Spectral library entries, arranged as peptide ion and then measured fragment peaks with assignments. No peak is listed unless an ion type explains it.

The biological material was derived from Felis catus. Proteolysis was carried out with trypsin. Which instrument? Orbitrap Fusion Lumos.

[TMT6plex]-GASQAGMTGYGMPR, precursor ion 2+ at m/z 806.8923
104.052; 20 (imm(M))
112.087; 10 (imm(R-NH3))
136.075; 30 (imm(Y))
158.092; 11 (y(1)-NH3)
175.118; 37 (y(1))
230.169; 71 (intact tag)
255.144; 100 (y(2)-NH3)
259.195; 14 (a(1))
272.171; 45 (y(2))
287.191; 41 (b(1))
330.233; 32 (a(2))
358.228; 39 (b(2))
386.184; 10 (y(3)-NH3)
403.208; 9 (y(3))
417.265; 20 (a(3))
445.260; 31 (b(3))
460.232; 14 (y(4))
545.323; 19 (a(4))
573.318; 68 (b(4))
616.360; 24 (a(5))
644.353; 52 (b(5))
680.316; 21 (y(6))
701.376; 61 (b(6))
781.363; 27 (y(7))
797.887; 39 (p-H2O++)
798.379; 43 (p-NH3++)
804.422; 22 (a(7))
832.415; 54 (b(7))
933.463; 28 (b(8))
969.425; 50 (y(9))
990.483; 54 (b(9))
1040.461; 58 (y(10))
1125.554; 16 (a(10))
1151.492; 14 (y(11)-NH3)
1153.543; 21 (b(10))
1168.517; 28 (y(11))
1210.566; 84 (b(11))
1255.550; 65 (y(12))
1313.613; 22 (a(12))
1326.588; 32 (y(13))
1341.608; 49 (b(12))
Conf.: 99%

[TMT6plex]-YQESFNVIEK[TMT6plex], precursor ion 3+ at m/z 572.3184
101.071; 11 (imm(Q))
120.080; 61 (imm(F))
136.075; 100 (imm(Y))
230.169; 47 (intact tag)
240.097; 5 (internal QE-H2O)
244.157; 8 (y(2)-H2O++)
258.108; 5 (internal QE)
262.118; 8 (internal FN)
376.275; 91 (y(1))
393.233; 7 (b(1))
487.307; 26 (y(2)-H2O)
505.318; 67 (y(2))
521.291; 10 (b(2))
618.400; 59 (y(3))
650.332; 21 (b(3))
709.367; 5 (a(4))
717.470; 8 (y(4))
719.355; 16 (b(4)-H2O)
737.365; 37 (b(4))
856.439; 6 (a(5))
866.421; 4 (b(5)-H2O)
884.432; 20 (b(5))
998.473; 50 (b(6))
1097.540; 11 (b(7))
Conf.: 99%

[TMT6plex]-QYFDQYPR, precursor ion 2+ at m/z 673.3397
112.087; 5 (imm(R-NH3))
120.081; 10 (imm(F))
136.076; 29 (imm(Y))
158.092; 11 (y(1)-NH3)
175.119; 21 (y(1))
230.170; 57 (intact tag)
255.145; 42 (y(2)-NH3)
263.102; 4 (internal FD)
272.172; 19 (y(2))
330.234; 15 (a(1))
358.229; 32 (b(1))
493.295; 7 (a(2))
521.292; 20 (b(2))
545.283; 11 (y(4)-H2O)
563.294; 100 (y(4))
664.825; 10 (p-NH3++)
668.358; 18 (b(3))
783.387; 98 (b(4))
825.386; 7 (y(6))
883.449; 11 (a(5))
911.445; 46 (b(5))
988.454; 25 (y(7))
1046.512; 15 (a(6))
1074.510; 20 (b(6))
Conf.: 99%

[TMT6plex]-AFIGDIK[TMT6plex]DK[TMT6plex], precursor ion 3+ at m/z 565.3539
120.080; 23 (imm(F))
230.170; 100 (intact tag)
273.212; 9 (a(1))
301.206; 18 (b(1))
376.275; 75 (y(1))
448.276; 22 (b(2))
481.325; 63 (y(4)++)
491.304; 10 (y(2))
538.834; 10 (y(5)++)
567.349; 14 (y(6)++)
602.378; 12 (b(7)++)
623.891; 28 (y(7)++)
659.892; 22 (b(8)++)
697.425; 21 (y(8)++)
733.407; 54 (b(5))
Conf.: 99%

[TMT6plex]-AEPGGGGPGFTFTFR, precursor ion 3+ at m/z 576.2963
120.080; 50 (imm(F))
155.081; 25 (internal PG)
175.119; 13 (y(1))
221.128; 13 (internal FT-CO)
230.170; 81 (intact tag)
249.123; 8 (internal FT)
301.207; 20 (b(1))
302.148; 6 (internal PGF)
423.234; 17 (y(3))
430.250; 62 (b(2))
486.751; 15 (y(8)++)
566.312; 18 (b(4)-H2O)
570.303; 35 (y(4))
584.321; 14 (b(4))
641.345; 19 (b(5))
671.351; 67 (y(5))
698.367; 30 (b(6))
727.393; 19 (a(7))
755.388; 100 (b(7))
818.418; 38 (y(6))
857.432; 11 (y(7)-H2O)
875.440; 71 (y(7))
909.463; 15 (b(9))
972.493; 35 (y(8))
Conf.: 99%

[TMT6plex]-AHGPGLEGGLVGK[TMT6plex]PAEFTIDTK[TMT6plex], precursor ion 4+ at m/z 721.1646
110.071; 15 (imm(H))
155.081; 7 (internal GP)
212.103; 9 (internal GPG)
230.170; 64 (intact tag)
248.148; 7 (b(3)++)
298.140; 10 (internal PAE)
301.207; 16 (b(1))
325.185; 91 (b(5)++)
376.276; 27 (y(1))
381.727; 28 (b(6)++)
410.272; 13 (a(2))
415.287; 24 (internal GK[TMT6plex])
438.267; 42 (b(2))
446.248; 43 (b(7)++)
474.759; 29 (b(8)++)
477.324; 74 (y(2))
495.288; 58 (b(3))
503.270; 100 (b(9)++)
514.355; 17 (internal VGK[TMT6plex])
544.659; 12 (b(13)+++)
559.812; 33 (b(10)++)
649.362; 17 (b(5))
688.413; 8 (y(4)-NH3)
705.435; 27 (y(4))
734.452; 7 (a(6))
762.447; 14 (b(6))
806.481; 21 (y(5))
816.483; 15 (b(13)++)
816.986; 29 (b(13)++ iso1)
832.986; 49 (y(11)++)
833.487; 71 (y(11)++ iso1)
882.519; 31 (y(12)++)
883.020; 49 (y(12)++ iso1)
891.490; 7 (b(7))
953.550; 15 (y(6))
967.571; 8 (y(14)++)
968.073; 16 (y(14)++ iso1)
996.082; 28 (y(15)++)
996.584; 58 (y(15)++ iso1)
1005.528; 12 (b(9))
1052.097; 7 (y(16)-NH3++)
1060.601; 13 (y(16)++)
1061.105; 26 (y(16)++ iso1)
1082.596; 7 (y(7))
1250.682; 33 (y(9))
Conf.: 99%